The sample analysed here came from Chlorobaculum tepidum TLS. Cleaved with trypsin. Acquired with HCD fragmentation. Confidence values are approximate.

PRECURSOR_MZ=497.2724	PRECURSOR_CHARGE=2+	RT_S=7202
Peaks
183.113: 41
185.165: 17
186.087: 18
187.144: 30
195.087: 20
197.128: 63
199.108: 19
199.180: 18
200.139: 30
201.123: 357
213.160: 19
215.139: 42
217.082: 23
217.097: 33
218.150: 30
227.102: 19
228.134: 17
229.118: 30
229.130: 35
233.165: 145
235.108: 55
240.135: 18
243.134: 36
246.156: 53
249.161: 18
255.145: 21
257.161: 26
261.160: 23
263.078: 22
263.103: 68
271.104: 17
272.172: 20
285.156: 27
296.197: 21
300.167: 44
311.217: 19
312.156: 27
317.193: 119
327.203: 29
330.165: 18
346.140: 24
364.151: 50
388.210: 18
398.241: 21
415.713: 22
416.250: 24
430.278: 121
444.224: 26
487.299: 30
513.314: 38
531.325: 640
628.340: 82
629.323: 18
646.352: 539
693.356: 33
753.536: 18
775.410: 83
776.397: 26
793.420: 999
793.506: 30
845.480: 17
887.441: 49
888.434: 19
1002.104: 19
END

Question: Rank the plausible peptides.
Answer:
1) SLFDTLAAR, 99%

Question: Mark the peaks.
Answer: {"b2-H2O": 183.113, "internal TL-CO": 187.144, "internal TL-H2O": 197.128, "b2": 201.123, "internal TL": 215.139, "internal DT": 217.082, "y2-NH3": 229.130, "internal LF-CO": 233.165, "internal FD-CO": 235.108, "y2": 246.156, "y5-H2O 2+": 257.161, "internal LF": 261.160, "internal FD": 263.103, "y3-NH3": 300.167, "internal DTL-H2O": 312.156, "y3": 317.193, "internal DTL": 330.165, "internal FDT-H2O": 346.140, "internal FDT": 364.151, "y7-H2O 2+": 388.210, "y4": 430.278, "y5-H2O": 513.314, "y5": 531.325, "y6-H2O": 628.340, "y6-NH3": 629.323, "y6": 646.352, "y7-H2O": 775.410, "y7-NH3": 776.397, "y7": 793.420}

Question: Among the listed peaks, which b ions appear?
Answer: b2.

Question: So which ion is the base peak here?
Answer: m/z 793.420: y7, the last 7 residues (FDTLAAR), charge 1+.

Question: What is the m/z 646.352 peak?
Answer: The peak at m/z 646.352 is y6: the last 6 residues (DTLAAR), charge 1+.

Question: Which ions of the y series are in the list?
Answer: y2, y3, y4, y5, y6 and y7.